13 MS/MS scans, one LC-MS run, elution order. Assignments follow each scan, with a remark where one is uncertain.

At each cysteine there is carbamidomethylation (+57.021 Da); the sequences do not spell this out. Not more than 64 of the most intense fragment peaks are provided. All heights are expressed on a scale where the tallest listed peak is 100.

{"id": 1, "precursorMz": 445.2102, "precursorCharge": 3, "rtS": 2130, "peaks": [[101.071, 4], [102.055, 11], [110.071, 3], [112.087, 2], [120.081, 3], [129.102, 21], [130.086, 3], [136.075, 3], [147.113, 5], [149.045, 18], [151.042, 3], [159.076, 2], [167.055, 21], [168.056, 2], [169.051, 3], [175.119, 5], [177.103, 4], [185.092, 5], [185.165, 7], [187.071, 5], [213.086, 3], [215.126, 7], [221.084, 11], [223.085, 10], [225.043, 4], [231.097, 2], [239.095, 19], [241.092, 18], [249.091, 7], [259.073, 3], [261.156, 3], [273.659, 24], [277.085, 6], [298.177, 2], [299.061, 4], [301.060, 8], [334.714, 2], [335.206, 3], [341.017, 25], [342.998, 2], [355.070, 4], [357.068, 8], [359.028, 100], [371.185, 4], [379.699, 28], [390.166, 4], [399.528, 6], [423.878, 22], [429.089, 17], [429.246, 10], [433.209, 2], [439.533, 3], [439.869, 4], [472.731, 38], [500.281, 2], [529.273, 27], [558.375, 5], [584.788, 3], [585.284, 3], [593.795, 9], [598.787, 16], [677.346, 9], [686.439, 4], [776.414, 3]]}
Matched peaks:
m/z 472.731: y9++
m/z 379.699: y7++
m/z 529.273: y10++
m/z 273.659: y5++
m/z 423.878: p-CH4SO+++
m/z 102.055: immonium E
m/z 593.795: y11++
m/z 249.091: a2
m/z 277.085: b2
m/z 175.119: y1
m/z 390.166: b3
m/z 371.185: y7-NH3++
m/z 439.869: p-NH3+++ iso1
m/z 585.284: y11-NH3++
m/z 584.788: y11-H2O++
m/z 259.073: b2-H2O
m/z 439.533: p-NH3+++
m/z 213.086: b2-CH4SO
m/z 112.087: immonium R-NH3
Likeliest peptide: M[Oxidation]ELGEPDASGRR, confident, 99%
Molecular formula: C52H88N18O21S

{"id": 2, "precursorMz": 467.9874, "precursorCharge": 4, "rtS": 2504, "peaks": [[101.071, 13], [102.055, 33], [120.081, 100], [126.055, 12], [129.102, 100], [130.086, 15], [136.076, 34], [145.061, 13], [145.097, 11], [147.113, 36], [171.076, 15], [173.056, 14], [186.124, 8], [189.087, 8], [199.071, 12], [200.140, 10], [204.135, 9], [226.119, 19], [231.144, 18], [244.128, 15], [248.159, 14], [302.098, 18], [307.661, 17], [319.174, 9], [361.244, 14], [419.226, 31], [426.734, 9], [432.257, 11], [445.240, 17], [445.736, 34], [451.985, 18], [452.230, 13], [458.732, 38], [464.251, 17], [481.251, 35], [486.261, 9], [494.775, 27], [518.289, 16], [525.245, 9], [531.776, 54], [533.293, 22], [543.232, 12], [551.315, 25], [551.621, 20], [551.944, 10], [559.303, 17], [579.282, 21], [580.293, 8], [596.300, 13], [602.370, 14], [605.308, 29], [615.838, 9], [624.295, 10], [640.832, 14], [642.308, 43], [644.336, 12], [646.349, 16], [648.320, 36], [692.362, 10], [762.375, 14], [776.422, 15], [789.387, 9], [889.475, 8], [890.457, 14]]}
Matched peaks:
m/z 120.081: immonium F
m/z 129.102: y1-H2O
m/z 642.308: b6-H2O
m/z 147.113: y1
m/z 102.055: a1
m/z 419.226: int VFTA
m/z 533.293: y5
m/z 445.240: y8++
m/z 130.086: y1-NH3
m/z 248.159: y2
m/z 361.244: y3
m/z 596.300: y11-NH3++
m/z 199.071: b2-H2O
m/z 789.387: b7-H2O
m/z 189.087: a2
m/z 889.475: y8
Likeliest peptide: ESTDKVFTANKNGDLTK selected as M+1, fairly confident, 85%
Molecular formula: C79H130N22O30

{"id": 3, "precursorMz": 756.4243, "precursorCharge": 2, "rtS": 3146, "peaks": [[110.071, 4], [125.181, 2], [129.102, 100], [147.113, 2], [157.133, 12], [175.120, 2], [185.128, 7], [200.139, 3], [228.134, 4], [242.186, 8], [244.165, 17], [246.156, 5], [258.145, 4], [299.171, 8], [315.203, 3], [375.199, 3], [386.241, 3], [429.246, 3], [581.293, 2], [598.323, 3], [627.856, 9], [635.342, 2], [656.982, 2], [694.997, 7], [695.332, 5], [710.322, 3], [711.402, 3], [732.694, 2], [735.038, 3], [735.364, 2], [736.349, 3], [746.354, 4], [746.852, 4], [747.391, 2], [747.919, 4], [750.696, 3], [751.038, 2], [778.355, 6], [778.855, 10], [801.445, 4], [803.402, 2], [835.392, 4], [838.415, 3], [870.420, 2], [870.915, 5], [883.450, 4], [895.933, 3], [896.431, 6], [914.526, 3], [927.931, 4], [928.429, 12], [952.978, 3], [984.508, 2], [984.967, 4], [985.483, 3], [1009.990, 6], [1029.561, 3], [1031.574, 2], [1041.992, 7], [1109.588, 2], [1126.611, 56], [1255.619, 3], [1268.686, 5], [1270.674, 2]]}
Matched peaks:
m/z 129.102: y1-H2O
m/z 1126.611: y11
m/z 244.165: y2
m/z 627.856: y12++
m/z 1268.686: b13
m/z 801.445: y8
m/z 747.919: p-NH3++
m/z 258.145: b3
m/z 914.526: y9
m/z 386.241: b4
m/z 598.323: b6
m/z 429.246: y4
m/z 711.402: b7
m/z 1029.561: y10
m/z 315.203: y3
m/z 581.293: b6-NH3
m/z 147.113: y1
m/z 1109.588: y11-NH3
Likeliest peptide: SGLKPDITTAVNAPK, confident, 99%
Molecular formula: C66H114N18O22

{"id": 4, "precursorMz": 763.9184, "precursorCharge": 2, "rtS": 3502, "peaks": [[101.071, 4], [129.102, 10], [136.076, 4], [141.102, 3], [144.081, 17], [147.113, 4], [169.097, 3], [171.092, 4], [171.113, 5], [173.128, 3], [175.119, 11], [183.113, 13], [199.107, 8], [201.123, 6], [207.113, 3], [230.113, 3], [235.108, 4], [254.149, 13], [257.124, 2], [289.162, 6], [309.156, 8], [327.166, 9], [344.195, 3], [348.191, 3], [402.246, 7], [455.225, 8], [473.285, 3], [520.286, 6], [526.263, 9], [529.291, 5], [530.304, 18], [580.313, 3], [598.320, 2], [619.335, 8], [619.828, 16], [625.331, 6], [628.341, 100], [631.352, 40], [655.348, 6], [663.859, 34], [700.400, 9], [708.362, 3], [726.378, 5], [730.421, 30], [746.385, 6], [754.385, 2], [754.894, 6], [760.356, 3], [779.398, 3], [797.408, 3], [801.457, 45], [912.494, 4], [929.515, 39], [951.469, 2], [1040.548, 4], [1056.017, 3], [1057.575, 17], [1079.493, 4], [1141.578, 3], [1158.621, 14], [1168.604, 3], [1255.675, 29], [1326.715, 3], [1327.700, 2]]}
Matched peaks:
m/z 628.341: y12++
m/z 801.457: y8
m/z 631.352: y6
m/z 929.515: y9
m/z 663.859: y13++
m/z 730.421: y7
m/z 1255.675: y12
m/z 530.304: y5
m/z 1057.575: y10
m/z 619.828: y12-NH3++
m/z 1158.621: y11
m/z 183.113: b2-H2O
m/z 254.149: b3-H2O
m/z 175.119: y1
m/z 327.166: int PTQ
m/z 526.263: int PTQQA
m/z 455.225: int PTQQ
m/z 619.335: y12-H2O++
m/z 199.107: int PT
m/z 309.156: int PTQ-H2O
m/z 402.246: y3
m/z 520.286: y10-H2O++
m/z 289.162: y2
m/z 201.123: b2
m/z 655.348: y13-NH3++
m/z 625.331: int PTQQAV
m/z 529.291: y10++
m/z 171.113: int AV
m/z 726.378: b7
m/z 101.071: immonium Q
m/z 1040.548: y10-NH3
m/z 912.494: y9-NH3
m/z 230.113: int TQ
m/z 169.097: int AP
m/z 708.362: b7-H2O
m/z 1326.715: y13
m/z 580.313: b6-H2O
m/z 473.285: y4
m/z 173.128: a2
m/z 797.408: b8
m/z 779.398: b8-H2O
m/z 141.102: int AP-CO
m/z 598.320: b6
m/z 257.124: int QQ
Likeliest peptide: LSAPTQQAVTGALNR, confident, 99%
Molecular formula: C64H111N21O22

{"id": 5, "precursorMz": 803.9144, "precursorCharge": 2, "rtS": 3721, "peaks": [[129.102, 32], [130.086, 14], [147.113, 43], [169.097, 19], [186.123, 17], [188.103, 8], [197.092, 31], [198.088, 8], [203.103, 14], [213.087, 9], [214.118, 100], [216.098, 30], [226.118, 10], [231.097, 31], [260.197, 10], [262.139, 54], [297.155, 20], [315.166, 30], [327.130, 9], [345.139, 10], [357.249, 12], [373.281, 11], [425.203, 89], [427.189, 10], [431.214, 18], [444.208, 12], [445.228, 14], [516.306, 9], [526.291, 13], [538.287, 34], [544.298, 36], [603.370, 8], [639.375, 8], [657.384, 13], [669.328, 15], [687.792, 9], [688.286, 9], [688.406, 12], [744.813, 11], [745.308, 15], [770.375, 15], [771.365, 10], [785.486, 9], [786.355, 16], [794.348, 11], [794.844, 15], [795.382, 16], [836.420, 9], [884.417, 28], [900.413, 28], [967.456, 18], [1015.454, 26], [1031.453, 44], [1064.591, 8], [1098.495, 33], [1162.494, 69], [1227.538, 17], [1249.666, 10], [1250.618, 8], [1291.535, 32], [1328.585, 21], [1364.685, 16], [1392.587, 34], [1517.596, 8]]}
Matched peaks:
m/z 147.113: y1
m/z 129.102: y1-H2O
m/z 1364.685: y12
m/z 130.086: y1-NH3
m/z 357.249: y3
m/z 688.406: y6
m/z 260.197: y2
m/z 226.118: b2-NH3
m/z 1249.666: y11
m/z 1064.591: y9
Likeliest peptide: NKDGQFQTPFSPLK, fairly confident, 90%
Molecular formula: C73H111N19O22
Further peaks fit a co-eluting peptide: VNTEMM[Oxidation]NTMIYDK (2+), giving b2 214.118, y2 262.139, b3 315.166, y3 425.203, b4 444.208, y4 538.287, y5 669.328, y6 770.375, y7 884.417, y8 1031.453, y9 1162.494, y10 1291.535, y11 1392.587

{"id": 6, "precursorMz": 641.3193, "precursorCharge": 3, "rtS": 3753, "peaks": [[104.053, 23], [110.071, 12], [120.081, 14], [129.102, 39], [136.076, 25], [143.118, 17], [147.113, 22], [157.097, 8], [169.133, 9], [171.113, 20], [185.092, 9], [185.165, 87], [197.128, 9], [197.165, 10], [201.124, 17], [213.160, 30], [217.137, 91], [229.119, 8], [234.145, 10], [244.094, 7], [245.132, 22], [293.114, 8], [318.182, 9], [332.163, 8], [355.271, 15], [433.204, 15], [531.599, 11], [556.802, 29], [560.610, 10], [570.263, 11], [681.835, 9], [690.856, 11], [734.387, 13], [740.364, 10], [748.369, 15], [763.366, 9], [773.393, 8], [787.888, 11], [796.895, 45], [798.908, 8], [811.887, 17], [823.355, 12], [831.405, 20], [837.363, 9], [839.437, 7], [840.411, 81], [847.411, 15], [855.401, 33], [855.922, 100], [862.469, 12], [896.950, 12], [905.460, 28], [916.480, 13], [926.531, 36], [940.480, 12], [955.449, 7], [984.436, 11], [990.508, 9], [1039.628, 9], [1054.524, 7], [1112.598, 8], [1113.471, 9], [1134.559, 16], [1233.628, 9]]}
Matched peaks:
m/z 185.165: a2
m/z 129.102: y1-H2O
m/z 855.401: y15++
m/z 213.160: b2
m/z 136.076: immonium Y
m/z 104.053: immonium M
m/z 147.113: y1
m/z 811.887: y14++
m/z 110.071: immonium H
m/z 234.145: y2
m/z 681.835: y12++
m/z 763.366: y13++
Likeliest peptide: LVSPYEGNHMALNYVSK, fairly confident, 90%
Molecular formula: C86H132N22O26S

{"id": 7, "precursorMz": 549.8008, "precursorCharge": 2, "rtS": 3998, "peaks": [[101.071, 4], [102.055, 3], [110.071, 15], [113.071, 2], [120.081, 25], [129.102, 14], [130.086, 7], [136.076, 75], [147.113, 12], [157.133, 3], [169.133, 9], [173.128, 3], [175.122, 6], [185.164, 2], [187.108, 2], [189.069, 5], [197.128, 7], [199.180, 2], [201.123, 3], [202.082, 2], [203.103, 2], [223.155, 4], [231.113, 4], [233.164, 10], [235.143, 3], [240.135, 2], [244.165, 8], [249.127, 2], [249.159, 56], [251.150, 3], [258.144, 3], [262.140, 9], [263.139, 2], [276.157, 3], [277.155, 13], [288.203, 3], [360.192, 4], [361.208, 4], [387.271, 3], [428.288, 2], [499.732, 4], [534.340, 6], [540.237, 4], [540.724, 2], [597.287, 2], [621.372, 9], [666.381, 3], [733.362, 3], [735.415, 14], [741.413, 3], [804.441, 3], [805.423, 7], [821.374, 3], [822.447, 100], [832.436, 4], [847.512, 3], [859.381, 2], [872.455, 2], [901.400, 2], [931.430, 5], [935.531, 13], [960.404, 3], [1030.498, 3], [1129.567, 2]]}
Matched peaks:
m/z 822.447: y7
m/z 136.076: immonium Y
m/z 249.159: a2
m/z 120.081: immonium F
m/z 735.415: y6
m/z 277.155: b2
m/z 935.531: y8
m/z 621.372: y5
m/z 805.423: y7-NH3
m/z 175.122: y1
m/z 534.340: y4
m/z 387.271: y3
m/z 201.123: int LS
m/z 173.128: int LS-CO
m/z 288.203: y2
m/z 804.441: y7-H2O
m/z 202.082: int SN
Likeliest peptide: YLSNSFVLR, confident, 99%
Molecular formula: C51H79N13O14

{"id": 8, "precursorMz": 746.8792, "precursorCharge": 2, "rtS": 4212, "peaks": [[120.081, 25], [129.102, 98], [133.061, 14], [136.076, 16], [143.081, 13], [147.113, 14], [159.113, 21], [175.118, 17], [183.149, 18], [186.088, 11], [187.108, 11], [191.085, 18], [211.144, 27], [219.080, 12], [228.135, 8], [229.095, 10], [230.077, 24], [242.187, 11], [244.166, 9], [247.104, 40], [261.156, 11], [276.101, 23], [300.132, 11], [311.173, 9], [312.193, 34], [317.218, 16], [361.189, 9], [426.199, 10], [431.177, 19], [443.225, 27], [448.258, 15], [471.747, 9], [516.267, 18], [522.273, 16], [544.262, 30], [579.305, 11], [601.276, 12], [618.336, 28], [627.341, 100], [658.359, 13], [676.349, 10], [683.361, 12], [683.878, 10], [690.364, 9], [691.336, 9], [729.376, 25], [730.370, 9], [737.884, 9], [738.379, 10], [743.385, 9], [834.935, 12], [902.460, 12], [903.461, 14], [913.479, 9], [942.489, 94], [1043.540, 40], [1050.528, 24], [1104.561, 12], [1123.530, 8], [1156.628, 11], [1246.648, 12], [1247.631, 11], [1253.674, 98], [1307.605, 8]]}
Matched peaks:
m/z 247.104: y2
m/z 443.225: y4
m/z 120.081: immonium F
m/z 230.077: y2-NH3
m/z 1050.528: b10
m/z 276.101: b3
m/z 191.085: a2
m/z 903.461: b9
m/z 133.061: y1
m/z 1246.648: b12
m/z 219.080: b2
m/z 1104.561: y10
m/z 426.199: y4-NH3
m/z 229.095: y2-H2O
Likeliest peptide: SMGITVKGEFPVNN, confident, 99%
Molecular formula: C65H105N17O21S

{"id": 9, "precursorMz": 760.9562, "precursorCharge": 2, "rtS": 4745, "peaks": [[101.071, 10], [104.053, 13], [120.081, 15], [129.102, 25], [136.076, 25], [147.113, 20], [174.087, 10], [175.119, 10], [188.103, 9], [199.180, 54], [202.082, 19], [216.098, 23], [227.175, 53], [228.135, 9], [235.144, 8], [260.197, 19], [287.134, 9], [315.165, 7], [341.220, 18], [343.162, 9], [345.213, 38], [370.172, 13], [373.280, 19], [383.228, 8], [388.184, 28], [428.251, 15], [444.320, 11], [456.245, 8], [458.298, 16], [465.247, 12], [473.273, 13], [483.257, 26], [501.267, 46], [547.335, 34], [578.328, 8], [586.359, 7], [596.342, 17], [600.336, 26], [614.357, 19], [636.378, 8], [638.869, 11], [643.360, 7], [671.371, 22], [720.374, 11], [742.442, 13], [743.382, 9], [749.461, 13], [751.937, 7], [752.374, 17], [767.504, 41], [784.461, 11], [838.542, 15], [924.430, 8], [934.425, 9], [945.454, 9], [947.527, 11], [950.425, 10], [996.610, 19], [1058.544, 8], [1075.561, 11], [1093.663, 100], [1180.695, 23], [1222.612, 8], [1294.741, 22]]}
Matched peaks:
m/z 1093.663: y11
m/z 199.180: a2
m/z 227.175: b2
m/z 767.504: y7
m/z 345.213: y3
m/z 547.335: y11++
m/z 129.102: y1-H2O
m/z 1180.695: y12
m/z 1294.741: y13
m/z 147.113: y1
m/z 202.082: int NS
m/z 996.610: y10
m/z 341.220: b3
m/z 458.298: y4
m/z 428.251: b4
m/z 838.542: y8
m/z 947.527: b10-NH3
m/z 638.869: y13-H2O++
m/z 174.087: int NS-CO
m/z 228.135: int LN
m/z 343.162: int SPSA
m/z 315.165: int LNS
Likeliest peptide: LLNSPSAAPIVLPTK, confident, 99%
Molecular formula: C70H121N17O20
Further peaks fit a co-eluting peptide: NTAVIDKSNMMQYIAPQDLK (3+), giving b2 216.098, y2 260.197, b3 287.134, y5 600.336, y6 671.371, y7 784.461

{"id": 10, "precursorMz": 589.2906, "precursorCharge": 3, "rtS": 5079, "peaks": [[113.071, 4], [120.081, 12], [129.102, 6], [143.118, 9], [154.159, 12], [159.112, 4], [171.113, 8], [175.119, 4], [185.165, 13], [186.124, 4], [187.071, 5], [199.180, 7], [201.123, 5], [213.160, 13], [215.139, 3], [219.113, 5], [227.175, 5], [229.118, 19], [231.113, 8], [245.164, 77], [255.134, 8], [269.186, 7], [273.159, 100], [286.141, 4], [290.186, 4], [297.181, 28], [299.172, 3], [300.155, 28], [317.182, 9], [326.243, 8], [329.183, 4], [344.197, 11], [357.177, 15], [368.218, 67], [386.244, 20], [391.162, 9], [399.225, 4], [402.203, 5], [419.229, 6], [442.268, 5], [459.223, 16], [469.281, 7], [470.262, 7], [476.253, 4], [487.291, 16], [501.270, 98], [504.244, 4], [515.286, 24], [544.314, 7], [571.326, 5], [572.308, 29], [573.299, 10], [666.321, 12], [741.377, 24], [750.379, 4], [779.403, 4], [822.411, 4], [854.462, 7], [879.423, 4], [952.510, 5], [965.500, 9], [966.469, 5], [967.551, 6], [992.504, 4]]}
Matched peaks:
m/z 120.081: immonium F
m/z 666.321: y5
m/z 822.411: y7
m/z 175.119: y1
Likeliest peptide: GMLNVSDLNGVNTFER, tentative, 60%

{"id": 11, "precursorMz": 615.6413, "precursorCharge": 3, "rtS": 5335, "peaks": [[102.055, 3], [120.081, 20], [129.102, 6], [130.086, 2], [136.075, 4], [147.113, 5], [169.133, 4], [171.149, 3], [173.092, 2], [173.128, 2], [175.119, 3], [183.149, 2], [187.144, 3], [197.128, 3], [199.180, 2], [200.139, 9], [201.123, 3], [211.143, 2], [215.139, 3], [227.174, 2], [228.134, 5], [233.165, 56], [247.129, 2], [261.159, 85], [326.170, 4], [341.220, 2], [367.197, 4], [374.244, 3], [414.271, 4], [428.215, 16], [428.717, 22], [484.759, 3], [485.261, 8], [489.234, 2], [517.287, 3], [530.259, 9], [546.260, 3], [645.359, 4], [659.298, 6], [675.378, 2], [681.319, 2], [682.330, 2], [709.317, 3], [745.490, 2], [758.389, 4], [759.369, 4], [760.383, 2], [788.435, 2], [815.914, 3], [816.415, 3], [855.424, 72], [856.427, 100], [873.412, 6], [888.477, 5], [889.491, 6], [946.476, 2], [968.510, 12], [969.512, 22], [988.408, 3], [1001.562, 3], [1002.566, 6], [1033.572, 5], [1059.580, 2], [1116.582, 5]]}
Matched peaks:
m/z 873.412: y14++
m/z 645.359: y5
m/z 988.408: b8
m/z 816.415: y13++ iso1
m/z 815.914: y13++
m/z 102.055: immonium E
m/z 175.119: y1
Likeliest peptide: VDVQRDCDVIEDILR, fairly confident, 90%
Molecular formula: C76H129N23O28S
Further peaks fit a co-eluting peptide: LFIPVEYGYK (2+), giving y1 147.113, b2 261.159, y3 367.197, b3 374.244, y4 530.259, y5 659.298, y7 855.424, y8 968.510

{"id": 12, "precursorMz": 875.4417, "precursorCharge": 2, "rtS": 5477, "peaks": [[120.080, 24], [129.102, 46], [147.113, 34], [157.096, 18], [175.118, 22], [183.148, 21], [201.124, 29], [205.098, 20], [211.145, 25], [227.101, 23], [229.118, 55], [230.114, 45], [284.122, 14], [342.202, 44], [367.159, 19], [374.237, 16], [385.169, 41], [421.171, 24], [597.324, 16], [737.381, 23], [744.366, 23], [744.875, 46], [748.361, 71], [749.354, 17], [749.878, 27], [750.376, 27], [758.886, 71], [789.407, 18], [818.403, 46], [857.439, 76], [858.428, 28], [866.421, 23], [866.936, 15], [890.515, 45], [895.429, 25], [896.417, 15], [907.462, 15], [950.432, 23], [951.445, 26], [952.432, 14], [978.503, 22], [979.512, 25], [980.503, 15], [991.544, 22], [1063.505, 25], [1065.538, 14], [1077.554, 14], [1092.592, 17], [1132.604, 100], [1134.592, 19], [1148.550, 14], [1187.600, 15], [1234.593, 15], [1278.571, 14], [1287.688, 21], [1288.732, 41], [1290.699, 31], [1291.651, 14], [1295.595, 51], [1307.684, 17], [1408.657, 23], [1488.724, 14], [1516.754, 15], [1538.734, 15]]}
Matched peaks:
m/z 748.361: y6
m/z 229.118: b2
m/z 1295.595: y11
m/z 129.102: y1-H2O
m/z 342.202: b3
m/z 147.113: y1
m/z 201.124: a2
m/z 895.429: y7
m/z 120.080: immonium F
m/z 866.936: p-NH3++
m/z 1278.571: y11-NH3
Likeliest peptide: EVLLGTNQFPNFNEK, fairly confident, 90%
Molecular formula: C79H120N20O25

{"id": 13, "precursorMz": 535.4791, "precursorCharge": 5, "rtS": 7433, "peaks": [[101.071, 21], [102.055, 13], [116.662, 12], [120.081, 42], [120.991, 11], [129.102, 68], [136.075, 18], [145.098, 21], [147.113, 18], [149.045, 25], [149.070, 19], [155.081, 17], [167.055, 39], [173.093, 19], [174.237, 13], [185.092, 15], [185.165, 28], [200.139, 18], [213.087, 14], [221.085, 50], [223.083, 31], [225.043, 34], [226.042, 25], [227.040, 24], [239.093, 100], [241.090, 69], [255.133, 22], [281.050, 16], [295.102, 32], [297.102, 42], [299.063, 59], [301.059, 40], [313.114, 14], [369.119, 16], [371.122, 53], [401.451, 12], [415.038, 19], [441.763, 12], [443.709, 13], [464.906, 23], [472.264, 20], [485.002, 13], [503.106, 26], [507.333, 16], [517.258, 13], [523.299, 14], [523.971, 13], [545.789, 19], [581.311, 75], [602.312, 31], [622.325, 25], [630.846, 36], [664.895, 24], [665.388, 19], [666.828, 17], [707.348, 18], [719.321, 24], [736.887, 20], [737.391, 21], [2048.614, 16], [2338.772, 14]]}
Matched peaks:
m/z 581.311: b11++
m/z 129.102: y1-H2O
m/z 120.081: immonium F
m/z 630.846: b12++
m/z 622.325: b6
m/z 719.321: y6
m/z 101.071: immonium Q
m/z 737.391: b14++ iso1
m/z 736.887: b14++
m/z 472.264: b9++
m/z 545.789: b10++
m/z 707.348: y13++
m/z 147.113: y1
m/z 443.709: y8-NH3++
m/z 102.055: immonium E
Likeliest peptide: KGEGIHHIAFAVPDVQAALNEAEEK, fairly confident, 90%
Molecular formula: C118H185N33O38

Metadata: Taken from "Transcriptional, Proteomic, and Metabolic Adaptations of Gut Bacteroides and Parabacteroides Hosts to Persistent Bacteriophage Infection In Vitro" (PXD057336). Protease for the digest: trypsin. Fragmentation: HCD; instrument: Orbitrap Exploris 480.